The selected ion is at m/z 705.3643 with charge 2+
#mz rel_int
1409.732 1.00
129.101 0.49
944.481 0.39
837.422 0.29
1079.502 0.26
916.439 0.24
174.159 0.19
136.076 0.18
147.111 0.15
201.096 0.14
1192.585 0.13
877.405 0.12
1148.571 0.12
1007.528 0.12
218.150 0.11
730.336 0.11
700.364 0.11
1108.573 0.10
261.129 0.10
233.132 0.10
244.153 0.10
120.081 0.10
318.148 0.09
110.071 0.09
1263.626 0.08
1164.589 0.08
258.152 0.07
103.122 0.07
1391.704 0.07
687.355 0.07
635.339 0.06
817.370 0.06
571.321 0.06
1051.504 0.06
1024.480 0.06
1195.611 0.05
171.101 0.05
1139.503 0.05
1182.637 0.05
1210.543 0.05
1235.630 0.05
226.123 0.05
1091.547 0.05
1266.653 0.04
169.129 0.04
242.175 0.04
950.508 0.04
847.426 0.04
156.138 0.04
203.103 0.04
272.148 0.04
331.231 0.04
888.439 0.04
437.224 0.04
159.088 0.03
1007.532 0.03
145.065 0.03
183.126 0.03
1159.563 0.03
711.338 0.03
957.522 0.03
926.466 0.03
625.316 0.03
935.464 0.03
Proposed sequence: [+42.0106]-SLSREDSVYLAK, 98%
Mods: acetylation on the N-terminus; Formula: C61H100N16O22; Backbone bonds with an ion: 6 of 11; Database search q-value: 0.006; Order not shown by the fragments: S1-D6
Interpreted peaks:
1409.732	p
129.101	y1-H2O
1079.502	b9
916.439	b8
136.076	immonium Y
147.111	y1
1192.585	b10
218.150	y2
730.336	b6
1263.626	b11
1164.589	a10
817.370	b7
1051.504	a9
1235.630	a11
331.231	y3
888.439	a8

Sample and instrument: Proteins were subjected to digestion with trypsin.